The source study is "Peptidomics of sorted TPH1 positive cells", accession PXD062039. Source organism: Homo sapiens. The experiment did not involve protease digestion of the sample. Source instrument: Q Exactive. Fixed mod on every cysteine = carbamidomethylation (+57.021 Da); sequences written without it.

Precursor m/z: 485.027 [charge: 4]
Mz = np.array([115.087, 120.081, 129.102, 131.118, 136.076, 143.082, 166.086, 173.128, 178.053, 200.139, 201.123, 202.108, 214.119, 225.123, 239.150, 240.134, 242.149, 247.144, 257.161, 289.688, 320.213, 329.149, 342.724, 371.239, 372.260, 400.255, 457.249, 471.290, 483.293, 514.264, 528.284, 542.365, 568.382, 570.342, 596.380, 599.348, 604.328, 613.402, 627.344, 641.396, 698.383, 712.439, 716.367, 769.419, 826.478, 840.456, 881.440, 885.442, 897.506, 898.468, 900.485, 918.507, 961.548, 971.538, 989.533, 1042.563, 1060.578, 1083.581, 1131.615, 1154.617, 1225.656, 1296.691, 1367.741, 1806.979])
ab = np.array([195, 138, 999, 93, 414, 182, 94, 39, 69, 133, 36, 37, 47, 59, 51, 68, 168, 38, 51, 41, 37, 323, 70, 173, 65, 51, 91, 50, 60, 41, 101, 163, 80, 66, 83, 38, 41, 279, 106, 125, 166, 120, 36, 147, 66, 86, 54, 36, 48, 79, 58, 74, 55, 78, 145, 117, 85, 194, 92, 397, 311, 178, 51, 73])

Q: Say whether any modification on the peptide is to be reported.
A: No, none.

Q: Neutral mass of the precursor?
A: That works out to 1936.079 Da: (m/z − 1.00728) × 4.

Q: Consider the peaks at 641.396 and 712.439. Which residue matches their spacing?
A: The gap comes to 71.043. The residue that fits is alanine (A), residue mass 71.037.

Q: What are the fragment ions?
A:
  120.081 F immonium
  136.076 Y immonium
  166.086 y1
  214.119 internal AAA
  225.123 b2-NH3
  242.149 b2
  257.161 internal AGK
  329.149 y2
  400.255 internal KSLA
  457.249 y3
  528.284 y4
  604.328 y11-H2O^2
  613.402 a6
  641.396 b6
  712.439 b7
  881.440 y7-NH3
  898.468 y7
  1083.581 y9
  1154.617 y10
  1225.656 y11
  1296.691 y12
  1367.741 y13
  1806.979 y17-NH3

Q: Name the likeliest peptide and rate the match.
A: LQKSLAAAAGKQELAKYF
Confidence: near certain, 99%